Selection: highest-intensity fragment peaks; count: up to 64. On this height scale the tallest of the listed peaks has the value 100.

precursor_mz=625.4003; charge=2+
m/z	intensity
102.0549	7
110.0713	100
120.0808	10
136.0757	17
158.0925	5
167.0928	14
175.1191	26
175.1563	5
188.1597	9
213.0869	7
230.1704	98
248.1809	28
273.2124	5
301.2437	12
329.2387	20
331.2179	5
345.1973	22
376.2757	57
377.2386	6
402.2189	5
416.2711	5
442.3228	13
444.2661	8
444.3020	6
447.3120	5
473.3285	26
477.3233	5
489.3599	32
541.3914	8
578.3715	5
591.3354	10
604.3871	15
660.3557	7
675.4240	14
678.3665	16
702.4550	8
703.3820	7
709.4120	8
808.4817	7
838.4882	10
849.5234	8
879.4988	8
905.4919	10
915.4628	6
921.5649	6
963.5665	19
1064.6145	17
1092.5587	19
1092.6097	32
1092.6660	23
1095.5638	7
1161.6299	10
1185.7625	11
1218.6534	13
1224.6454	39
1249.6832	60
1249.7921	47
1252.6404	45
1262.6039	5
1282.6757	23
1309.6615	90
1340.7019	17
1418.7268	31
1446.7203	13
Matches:
1) [TMT6plex]-VIVMTTK[TMT6plex] (good)
Mods: a TMT 6/10/11-plex tag on the N-terminus and a TMT 6/10/11-plex tag on K7; Molecular formula: C51[13C]8H106N10[15N]2O14S; Mass error: -1.7 ppm; Matched intensity: 23%; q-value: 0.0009; Protein match: Tyrosine-protein phosphatase non-receptor type 11 (PTPN11, Q06124); Protein positions: 352-358; Neutral mass: 1248.786 Da
Peak identities: 230.1704 intact tag, 376.2757 y1, 1249.7921 p, 329.2387 b1, 442.3228 b2, 301.2437 a1, 709.4120 y4, 541.3914 b3, 808.4817 y5, 921.5649 y6, 578.3715 y3, 477.3233 y2

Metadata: This sample is of Homo sapiens origin. The sample: material: esophageal biopsy; multiplexed: Barrett's esophagus, paired adjacent normal and non-Barrett's control biopsies. Proteolysis was carried out with trypsin. MS used: Q Exactive HF-X. The software merged each recognised isotope cluster into one peak at charge 1.